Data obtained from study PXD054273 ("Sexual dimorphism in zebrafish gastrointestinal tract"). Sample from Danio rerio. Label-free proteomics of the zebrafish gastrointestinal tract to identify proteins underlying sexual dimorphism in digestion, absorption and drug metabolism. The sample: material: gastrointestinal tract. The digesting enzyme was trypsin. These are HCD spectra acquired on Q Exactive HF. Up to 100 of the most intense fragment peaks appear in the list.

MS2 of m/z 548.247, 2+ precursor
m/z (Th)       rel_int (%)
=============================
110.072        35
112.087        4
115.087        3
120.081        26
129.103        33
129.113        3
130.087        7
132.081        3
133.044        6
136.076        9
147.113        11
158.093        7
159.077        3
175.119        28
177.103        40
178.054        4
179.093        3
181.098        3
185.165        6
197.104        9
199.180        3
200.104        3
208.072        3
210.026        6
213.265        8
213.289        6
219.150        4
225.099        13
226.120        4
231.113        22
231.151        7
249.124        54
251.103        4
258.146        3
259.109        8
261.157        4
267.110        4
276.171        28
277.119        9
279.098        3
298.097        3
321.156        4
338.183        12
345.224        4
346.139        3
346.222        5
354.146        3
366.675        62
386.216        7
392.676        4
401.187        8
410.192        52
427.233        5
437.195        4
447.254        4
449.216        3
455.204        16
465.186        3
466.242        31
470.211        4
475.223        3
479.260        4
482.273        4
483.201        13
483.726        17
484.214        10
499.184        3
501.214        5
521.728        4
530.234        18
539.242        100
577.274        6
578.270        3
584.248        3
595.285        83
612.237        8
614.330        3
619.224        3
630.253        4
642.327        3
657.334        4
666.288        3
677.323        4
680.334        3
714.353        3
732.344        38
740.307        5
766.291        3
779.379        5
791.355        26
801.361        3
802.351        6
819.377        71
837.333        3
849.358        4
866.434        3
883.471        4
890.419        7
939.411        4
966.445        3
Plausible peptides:
1. EFSHEQYR 99%
Bonds covered: 7 of 7; Cleavage: one end was not made by the enzyme
What each peak is: 175.119 y1 +R, 338.183 y2 +Y, 466.242 y3 +Q, 595.285 y4 +E, 732.344 y5 +H, 366.675 y5++, 819.377 y6 +S, 410.192 y6++, 966.445 y7 +F, 483.726 y7++, 277.119 b2 +EF, 501.214 b4 +SH, 630.253 b5 +E, 158.093 y1-NH3, 321.156 y2-NH3, 449.216 y3-NH3, 577.274 y4-H2O, 801.361 y6-H2O, 802.351 y6-NH3, 401.187 y6-H2O++, 259.109 b2-H2O, 346.139 b3-H2O, 483.201 b4-H2O, 612.237 b5-H2O, 740.307 b6-H2O, 249.124 a2, 539.242 p-H2O++, 197.104 internal-SH-CO, 225.099 internal-SH, 267.110 internal-HE, 110.072 immonium H, 112.087 immonium R-NH3, 120.081 immonium F, 129.113 immonium R, 136.076 immonium Y